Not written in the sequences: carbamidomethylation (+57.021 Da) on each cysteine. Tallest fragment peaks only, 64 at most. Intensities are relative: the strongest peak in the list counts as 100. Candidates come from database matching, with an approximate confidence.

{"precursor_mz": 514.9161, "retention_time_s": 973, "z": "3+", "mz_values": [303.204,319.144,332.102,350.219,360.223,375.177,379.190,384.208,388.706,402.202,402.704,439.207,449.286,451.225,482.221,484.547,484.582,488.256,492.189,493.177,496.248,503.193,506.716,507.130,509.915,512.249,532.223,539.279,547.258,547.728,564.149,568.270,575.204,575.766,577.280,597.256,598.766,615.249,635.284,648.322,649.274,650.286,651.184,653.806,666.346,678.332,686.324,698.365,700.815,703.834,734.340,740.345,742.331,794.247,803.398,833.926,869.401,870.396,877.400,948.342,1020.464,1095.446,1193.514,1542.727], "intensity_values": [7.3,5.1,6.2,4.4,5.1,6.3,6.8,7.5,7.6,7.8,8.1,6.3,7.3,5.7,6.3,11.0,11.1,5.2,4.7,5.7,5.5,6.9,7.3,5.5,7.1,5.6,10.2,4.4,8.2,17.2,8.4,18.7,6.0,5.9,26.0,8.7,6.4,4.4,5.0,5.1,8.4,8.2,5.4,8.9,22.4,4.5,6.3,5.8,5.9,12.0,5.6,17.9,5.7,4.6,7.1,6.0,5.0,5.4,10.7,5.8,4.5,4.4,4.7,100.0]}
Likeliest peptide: HVIVCGHYGCGGVK
P(correct): 0.99
PTMs: only the fixed ones
Molecular formula: C66H103N21O18S2
Precursor mass error: +2.2 ppm
Matched intensity: 51%
Cleavages seen: 10 of 13
Precursor neutral mass: 1541.726 Da
Order not fixed by the main ion series: H1-V2, C5-G6, V13-K14
Ions assigned: 1542.73 = parent, 577.28 = y6, 666.35 = b6, 740.35 = y7, 547.73 = y10++, 877.40 = y8, 653.81 = y12++, 597.26 = y11++, 649.27 = b12++, 402.70 = b7++ isotope, 402.20 = b7++, 303.20 = y3, 449.29 = b4, 803.40 = b7, 439.21 = y8++, 332.10 = GCGG internal, 512.25 = b9++, 360.22 = y4, 648.32 = b6-H2O, 1193.51 = y11, 350.22 = b3

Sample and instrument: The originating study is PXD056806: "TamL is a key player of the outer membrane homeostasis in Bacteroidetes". Sample from Flavobacterium johnsoniae. Recorded for this sample: medium: CYE medium. Protein digestion was performed with trypsin. Instrument: timsTOF Pro.